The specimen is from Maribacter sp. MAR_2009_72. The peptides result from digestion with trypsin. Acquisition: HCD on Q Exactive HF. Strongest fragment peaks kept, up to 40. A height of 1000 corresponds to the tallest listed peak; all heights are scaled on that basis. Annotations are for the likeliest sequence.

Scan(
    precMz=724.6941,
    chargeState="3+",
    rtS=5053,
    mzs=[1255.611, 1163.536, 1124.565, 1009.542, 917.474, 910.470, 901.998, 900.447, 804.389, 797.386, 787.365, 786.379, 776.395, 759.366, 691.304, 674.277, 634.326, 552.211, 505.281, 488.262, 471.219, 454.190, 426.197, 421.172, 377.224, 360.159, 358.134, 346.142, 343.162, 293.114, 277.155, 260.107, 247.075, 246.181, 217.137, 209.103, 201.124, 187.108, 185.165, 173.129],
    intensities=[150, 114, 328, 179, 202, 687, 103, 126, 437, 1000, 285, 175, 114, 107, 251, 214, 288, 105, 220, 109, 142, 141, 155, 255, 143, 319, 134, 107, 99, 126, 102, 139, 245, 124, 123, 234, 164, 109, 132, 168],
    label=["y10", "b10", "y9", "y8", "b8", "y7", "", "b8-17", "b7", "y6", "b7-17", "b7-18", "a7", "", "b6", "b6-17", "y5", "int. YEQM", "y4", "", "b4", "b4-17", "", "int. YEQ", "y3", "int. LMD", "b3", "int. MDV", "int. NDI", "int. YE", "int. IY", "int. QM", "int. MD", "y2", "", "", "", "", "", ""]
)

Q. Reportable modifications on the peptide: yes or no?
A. No, there is none to report.

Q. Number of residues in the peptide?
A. The peptide is 18 residues long.

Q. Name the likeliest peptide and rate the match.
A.
#1 QNDIYGILMDVIYEQMVK (almost certain)

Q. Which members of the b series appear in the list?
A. b3, b4, b6, b7, b8 and b10.

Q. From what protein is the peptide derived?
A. Glucoamylase (Glucan-1,4-alpha-glucosidase), GH15 family (SAMN05192545_1027, A0ABY0U898, Maribacter dokdonensis), residues 342 to 359 (other genes whose proteins hold it: 1).